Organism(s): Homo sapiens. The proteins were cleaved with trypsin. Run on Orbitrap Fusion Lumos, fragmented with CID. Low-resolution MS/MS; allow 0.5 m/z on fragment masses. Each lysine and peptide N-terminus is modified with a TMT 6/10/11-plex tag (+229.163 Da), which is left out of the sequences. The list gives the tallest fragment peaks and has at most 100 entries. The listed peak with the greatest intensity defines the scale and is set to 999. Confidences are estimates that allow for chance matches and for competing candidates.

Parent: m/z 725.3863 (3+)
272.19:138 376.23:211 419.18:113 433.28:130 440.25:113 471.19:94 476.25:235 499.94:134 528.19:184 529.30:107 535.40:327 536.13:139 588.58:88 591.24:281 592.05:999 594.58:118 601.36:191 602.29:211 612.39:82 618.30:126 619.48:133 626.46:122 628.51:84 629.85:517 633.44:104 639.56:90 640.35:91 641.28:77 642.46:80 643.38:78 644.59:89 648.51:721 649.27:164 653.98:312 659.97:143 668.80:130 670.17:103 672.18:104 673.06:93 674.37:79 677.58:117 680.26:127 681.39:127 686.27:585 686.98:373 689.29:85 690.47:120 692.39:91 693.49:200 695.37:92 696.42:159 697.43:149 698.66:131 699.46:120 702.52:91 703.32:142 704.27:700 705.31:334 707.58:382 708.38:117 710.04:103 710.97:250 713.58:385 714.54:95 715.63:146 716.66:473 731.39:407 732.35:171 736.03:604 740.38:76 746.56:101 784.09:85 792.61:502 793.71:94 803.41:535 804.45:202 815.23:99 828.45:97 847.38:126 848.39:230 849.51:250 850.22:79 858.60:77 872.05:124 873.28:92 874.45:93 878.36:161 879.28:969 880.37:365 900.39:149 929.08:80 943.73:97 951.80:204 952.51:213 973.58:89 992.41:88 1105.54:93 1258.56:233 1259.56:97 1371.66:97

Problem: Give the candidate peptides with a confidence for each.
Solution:
1. LM[Oxidation]QIPDEEGIVIDGFPR (0.99)

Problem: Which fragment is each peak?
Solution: 272.19 (y2) | 419.18 (y3) | 476.25 (y4) | 591.24 (y5) | 601.36 (b8 2+ or b3-NH3) | 618.30 (b3) | 629.85 (b9 2+) | 686.27 (b10 2+) | 704.27 (y6) | 705.31 (y6 iso1) | 731.39 (b4) | 732.35 (b4 iso1) | 736.03 (b11 2+) | 792.61 (b12 2+) | 803.41 (y7) | 804.45 (y7 iso1) | 828.45 (b5) | 850.22 (b13 2+) | 878.36 (b14 2+) | 973.58 (y9) | 1258.56 (b9) | 1259.56 (b9 iso1) | 1371.66 (b10)

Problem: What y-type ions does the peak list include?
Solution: y2, y3, y4, y5, y6, y7 and y9.

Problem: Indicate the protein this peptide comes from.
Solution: Adenylate kinase isoenzyme 5 (AK5, Q9Y6K8), residues 206 to 222.

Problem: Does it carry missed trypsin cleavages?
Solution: No missed sites.

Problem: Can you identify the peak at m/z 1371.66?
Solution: For m/z 1371.66, the assignment is b10: the first 10 residues (LMQIPDEEGI), charge 1+.